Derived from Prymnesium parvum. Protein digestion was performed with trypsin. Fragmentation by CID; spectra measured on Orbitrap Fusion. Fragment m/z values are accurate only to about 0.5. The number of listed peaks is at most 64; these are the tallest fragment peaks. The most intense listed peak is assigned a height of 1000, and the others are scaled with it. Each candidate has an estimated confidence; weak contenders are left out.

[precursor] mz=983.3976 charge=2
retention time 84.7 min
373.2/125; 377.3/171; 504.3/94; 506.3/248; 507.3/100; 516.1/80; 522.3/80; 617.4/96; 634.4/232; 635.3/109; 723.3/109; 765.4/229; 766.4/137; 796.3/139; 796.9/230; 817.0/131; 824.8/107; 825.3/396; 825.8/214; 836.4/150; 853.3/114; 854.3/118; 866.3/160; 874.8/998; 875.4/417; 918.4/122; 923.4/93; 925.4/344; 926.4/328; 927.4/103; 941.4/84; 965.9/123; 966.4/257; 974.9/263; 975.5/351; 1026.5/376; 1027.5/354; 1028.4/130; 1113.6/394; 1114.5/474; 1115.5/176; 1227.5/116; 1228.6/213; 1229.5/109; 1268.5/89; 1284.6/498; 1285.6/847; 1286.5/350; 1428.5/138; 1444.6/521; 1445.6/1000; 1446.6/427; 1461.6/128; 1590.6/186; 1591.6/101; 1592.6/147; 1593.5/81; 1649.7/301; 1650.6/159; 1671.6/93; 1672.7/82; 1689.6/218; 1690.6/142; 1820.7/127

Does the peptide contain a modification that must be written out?
Yes, specifically carbamidomethylation on C6 and carbamidomethylation on C11.

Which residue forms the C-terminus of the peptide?
Lysine [K].

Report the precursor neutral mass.
The expression (m/z − 1.00728) × 2 evaluates to 1964.781 Da.

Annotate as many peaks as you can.
874.8 y15^2+ | 1444.6 y12 | 1284.6 y11 | 1113.6 y9 | 1026.5 y8 | 925.4 y7 | 506.3 y4 | 634.4 y5 | 765.4 y6 | 377.3 y3 | 836.4 b8-17 | 796.3 y13^2+ | 766.4 y6 13C | 1227.5 y10 | 853.3 b8 | 635.3 y5 13C | 824.8 y14^2+ | 1591.6 y13 | 507.3 y4 13C | 617.4 y5-17 | 504.3 b5-18 | 1671.6 b15-17 | 923.4 b9-17 | 1672.7 b15-17 13C | 522.3 b5

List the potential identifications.
MSVGFC[+57.0215]GNSTC[+57.0215]MQEVMK, 0.99

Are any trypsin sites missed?
No site was missed.

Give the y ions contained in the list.
y3, y4, y5, y6, y7, y8, y9, y10, y11, y12, y13, y14 and y15.